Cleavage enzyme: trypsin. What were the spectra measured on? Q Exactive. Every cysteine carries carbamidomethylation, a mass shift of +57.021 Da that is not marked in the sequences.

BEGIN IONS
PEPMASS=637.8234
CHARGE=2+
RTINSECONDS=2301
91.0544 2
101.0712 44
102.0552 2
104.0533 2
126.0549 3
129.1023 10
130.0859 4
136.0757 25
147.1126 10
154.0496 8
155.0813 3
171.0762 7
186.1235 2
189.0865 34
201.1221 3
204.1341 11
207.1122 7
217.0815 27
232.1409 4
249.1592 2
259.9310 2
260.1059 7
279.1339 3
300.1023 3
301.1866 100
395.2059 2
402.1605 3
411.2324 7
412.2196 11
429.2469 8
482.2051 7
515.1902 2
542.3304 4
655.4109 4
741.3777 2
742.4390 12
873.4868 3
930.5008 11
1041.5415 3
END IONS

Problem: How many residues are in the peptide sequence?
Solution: The peptide is 12 residues long.

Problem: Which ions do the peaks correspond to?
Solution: imm. Q = 101.0712, imm. E = 102.0552, imm. M = 104.0533, y1-H2O = 129.1023, y1-NH3 = 130.0859, y1 = 147.1126, int PG = 155.0813, y2-H2O = 186.1235, a2 = 189.0865, int SL = 201.1221, y2 = 204.1341, b2 = 217.0815, y3 = 301.1866, b4 = 402.1605, y4-H2O = 411.2324, y4-NH3 = 412.2196, y4 = 429.2469, b5-H2O = 515.1902, y5 = 542.3304, y6 = 655.4109, y7 = 742.4390, y8 = 873.4868, y9 = 930.5008, y10-NH3 = 1041.5415

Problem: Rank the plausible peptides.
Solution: SEQGMSLLQPGK
P(correct): 99%

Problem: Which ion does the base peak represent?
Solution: The ion at m/z 301.1866 is y3, corresponding to the last 3 residues (PGK), charge 1+.

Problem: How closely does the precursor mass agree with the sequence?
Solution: The computed m/z is 637.8241; the error is therefore -1.1 ppm.

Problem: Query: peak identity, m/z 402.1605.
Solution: m/z 402.1605 is b4: the first 4 residues (SEQG), charge 1+.

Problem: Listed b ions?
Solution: b2 and b4.